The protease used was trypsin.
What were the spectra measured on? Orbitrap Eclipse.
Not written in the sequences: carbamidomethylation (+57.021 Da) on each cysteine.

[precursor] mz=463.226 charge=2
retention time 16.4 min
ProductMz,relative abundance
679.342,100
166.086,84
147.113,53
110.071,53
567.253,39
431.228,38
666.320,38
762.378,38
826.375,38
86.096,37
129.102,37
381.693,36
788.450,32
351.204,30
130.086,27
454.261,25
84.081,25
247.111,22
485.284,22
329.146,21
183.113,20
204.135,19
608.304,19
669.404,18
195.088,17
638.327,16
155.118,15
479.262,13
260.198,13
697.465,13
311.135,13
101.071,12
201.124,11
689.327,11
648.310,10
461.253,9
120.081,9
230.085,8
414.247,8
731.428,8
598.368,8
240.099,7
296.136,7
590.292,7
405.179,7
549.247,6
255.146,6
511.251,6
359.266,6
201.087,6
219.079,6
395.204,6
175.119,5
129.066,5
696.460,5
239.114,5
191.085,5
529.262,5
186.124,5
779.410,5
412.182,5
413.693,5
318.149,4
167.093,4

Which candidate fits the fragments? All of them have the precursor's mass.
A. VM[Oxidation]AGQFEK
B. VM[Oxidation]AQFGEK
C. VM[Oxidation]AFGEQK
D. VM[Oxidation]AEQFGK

D
Match counts for b and y ions: 7 for A, 7 for B, 7 for C and 10 for D.

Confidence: 99%
Peak assignments: 84.081 is Imm-K-NH3, 101.071 is Imm-Q, 120.081 is Imm-F, 129.102 is y1-H2O, 130.086 is y1-NH3, 147.113 is y1, 183.113 is b2-CH4SO, 186.124 is y2-H2O, 204.135 is y2, 247.111 is b2, 311.135 is internal AEQ-H2O, 318.149 is b3, 329.146 is internal AEQ, 351.204 is y3, 381.693 is y7-CH4SO++, 405.179 is y7-NH3++, 413.693 is y7++, 431.228 is p-CH4SO++, 461.253 is y4-H2O, 479.262 is y4, 511.251 is b5-CH4SO, 590.292 is y5-H2O, 608.304 is y5, 679.342 is y6, 762.378 is y7-CH4SO, 826.375 is y7